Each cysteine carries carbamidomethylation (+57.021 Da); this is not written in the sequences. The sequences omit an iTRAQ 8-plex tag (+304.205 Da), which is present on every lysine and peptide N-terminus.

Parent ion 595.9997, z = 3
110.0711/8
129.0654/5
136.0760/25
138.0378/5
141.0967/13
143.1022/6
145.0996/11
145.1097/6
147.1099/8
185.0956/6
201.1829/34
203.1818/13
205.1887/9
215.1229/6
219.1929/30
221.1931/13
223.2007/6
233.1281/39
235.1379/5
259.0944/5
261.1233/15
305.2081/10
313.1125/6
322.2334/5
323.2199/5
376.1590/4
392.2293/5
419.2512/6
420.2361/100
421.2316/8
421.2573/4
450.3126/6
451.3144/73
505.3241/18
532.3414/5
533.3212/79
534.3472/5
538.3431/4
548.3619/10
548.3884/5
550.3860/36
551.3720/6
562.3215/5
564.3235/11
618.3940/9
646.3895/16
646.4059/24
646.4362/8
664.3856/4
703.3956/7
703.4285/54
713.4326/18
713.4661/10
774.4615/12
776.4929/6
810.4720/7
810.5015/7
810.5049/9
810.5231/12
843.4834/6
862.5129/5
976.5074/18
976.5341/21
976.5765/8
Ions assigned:
- 451.3144: y1
- 550.3860: y2
- 810.5015: y4
- 420.2361: b1
- 533.3212: b2
- 646.4059: b3
- 703.4285: b4
- 774.4615: b5
- 976.5341: b7
- 843.4834: b6-H2O
- 505.3241: a2
- 129.0654: GA internal
- 233.1281: PY-CO internal
- 261.1233: PY internal
- 136.0760: immonium Y
- 305.2081: whole tag
Peptide call: DLLGASDPYVK (confidence 0.99)
Modifications: only the fixed ones | Formula: C67[13C]14H132N18[15N]2O24 | Calculated mass: 1785.0134 Da | Precursor mass error: -20.2 ppm | Bonds covered: 8 of 10 | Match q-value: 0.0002 | Observed mass: 1784.977 Da | Stretches of unproven order: S6-D7, P8-Y9

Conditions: The sample derives from Arachis hypogaea. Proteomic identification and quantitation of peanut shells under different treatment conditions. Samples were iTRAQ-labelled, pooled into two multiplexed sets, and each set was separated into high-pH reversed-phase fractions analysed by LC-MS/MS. Sample details: run type: fraction series; material: shell; extract: high-pH reversed-phase peptide fraction; itraq channels: mixed treatment conditions. Enzyme used for proteolysis: trypsin. The instrument used was TripleTOF 5600.